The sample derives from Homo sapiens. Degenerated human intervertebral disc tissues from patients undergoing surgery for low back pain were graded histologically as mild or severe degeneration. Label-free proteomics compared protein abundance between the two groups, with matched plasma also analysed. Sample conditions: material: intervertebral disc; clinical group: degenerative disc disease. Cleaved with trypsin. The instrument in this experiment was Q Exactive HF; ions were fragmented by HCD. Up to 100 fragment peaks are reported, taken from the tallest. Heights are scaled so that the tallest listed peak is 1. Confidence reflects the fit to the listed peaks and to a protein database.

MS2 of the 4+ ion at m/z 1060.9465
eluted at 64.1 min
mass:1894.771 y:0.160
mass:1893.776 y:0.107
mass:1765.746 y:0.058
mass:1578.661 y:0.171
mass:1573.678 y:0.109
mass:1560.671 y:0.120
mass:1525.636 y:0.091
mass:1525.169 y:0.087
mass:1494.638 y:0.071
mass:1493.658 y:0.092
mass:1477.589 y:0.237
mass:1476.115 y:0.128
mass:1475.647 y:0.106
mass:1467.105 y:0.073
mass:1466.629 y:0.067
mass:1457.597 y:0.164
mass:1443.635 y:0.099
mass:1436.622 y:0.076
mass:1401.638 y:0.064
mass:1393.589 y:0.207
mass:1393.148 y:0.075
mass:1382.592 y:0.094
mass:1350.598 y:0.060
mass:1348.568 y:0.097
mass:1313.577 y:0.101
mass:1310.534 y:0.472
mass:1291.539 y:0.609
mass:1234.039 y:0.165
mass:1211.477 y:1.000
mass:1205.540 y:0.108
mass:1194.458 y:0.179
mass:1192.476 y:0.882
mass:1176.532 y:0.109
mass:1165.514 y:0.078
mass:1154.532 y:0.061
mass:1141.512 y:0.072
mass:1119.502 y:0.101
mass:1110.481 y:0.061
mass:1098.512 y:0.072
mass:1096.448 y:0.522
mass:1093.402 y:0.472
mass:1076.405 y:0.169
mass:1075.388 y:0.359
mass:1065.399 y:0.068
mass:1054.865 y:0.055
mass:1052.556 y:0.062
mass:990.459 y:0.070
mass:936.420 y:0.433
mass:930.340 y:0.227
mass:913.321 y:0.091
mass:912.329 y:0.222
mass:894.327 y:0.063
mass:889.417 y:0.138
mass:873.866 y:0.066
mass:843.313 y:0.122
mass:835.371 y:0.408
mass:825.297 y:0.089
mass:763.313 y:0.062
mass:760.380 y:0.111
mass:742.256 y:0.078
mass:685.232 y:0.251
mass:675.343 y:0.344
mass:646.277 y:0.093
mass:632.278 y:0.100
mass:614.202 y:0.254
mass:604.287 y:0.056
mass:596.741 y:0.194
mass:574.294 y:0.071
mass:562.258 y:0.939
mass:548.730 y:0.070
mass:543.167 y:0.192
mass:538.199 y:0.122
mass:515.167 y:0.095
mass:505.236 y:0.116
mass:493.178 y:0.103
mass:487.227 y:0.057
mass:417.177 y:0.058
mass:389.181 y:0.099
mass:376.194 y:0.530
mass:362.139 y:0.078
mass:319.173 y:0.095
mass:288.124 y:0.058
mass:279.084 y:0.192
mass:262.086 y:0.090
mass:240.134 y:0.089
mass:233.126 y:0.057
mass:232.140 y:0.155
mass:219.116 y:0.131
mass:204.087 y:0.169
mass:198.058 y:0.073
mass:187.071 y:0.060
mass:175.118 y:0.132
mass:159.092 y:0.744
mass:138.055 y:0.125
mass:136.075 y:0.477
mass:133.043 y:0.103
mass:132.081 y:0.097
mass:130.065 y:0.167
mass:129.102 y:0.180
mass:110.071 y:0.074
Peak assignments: 175.118 y1, 232.140 y2, 319.173 y3, 376.194 y4, 505.236 y5, 562.258 y6, 675.343 y7, 835.371 y8, 936.420 y9, 1096.448 y10, 548.730 y10^2, 1211.477 y11, 1310.534 y12, 1457.597 y13, 1382.592 y23^2, 1525.169 y26^2, 543.167 b4, 614.202 b5, 685.232 b6, 742.256 b7, 843.313 b8, 930.340 b9, 1093.402 b10, 1192.476 b11, 596.741 b11^2, 1291.539 b12, 646.277 b12^2, 1348.568 b13, 1477.589 b14, 1578.661 b15, 1893.776 b17, 1141.512 b20^2, 1205.540 b21^2, 1234.039 b22^2, 487.227 y5-18, 1194.458 y11-17, 1393.589 y13-64, 1165.514 y20-18^2, 1466.629 y25-18^2, 1467.105 y25-17^2, 825.297 b8-18, 912.329 b9-18, 1075.388 b10-18, 538.199 b10-18^2, 873.866 b16-18^2, 515.167 a4, 187.071 internal-GE, 262.086 internal-C[+57.0215]T, 279.084 internal-MM[+15.9949], 362.139 internal-M[+15.9949]VD, 389.181 internal-PYQ, 417.177 internal-ETW, 493.178 internal-MM[+15.9949]VD, 110.071 immonium H, 133.043 immonium C(cam), 136.075 immonium Y, 159.092 immonium W, 1894.771 b17 isotope
Leading candidate: C[+39.9949]FDHAAGTSYVVGETWEKPYQGWMM[+15.9949]VDC[+57.0215]TC[+57.0215]LGEGSGR
Conf.: uncertain, 45%
Runners-up: C[+39.9949]FDHAAGTSYVVGETWEKPYQGWM[+15.9949]MVDC[+57.0215]TC[+57.0215]LGEGSGR [outside chance, 20%]; C[+39.9949]FDHAAGTSYVVGETWEKPYQGW[+15.9949]MMVDC[+57.0215]TC[+57.0215]LGEGSGR [outside chance, 5%]; anything else [outside chance, 30%]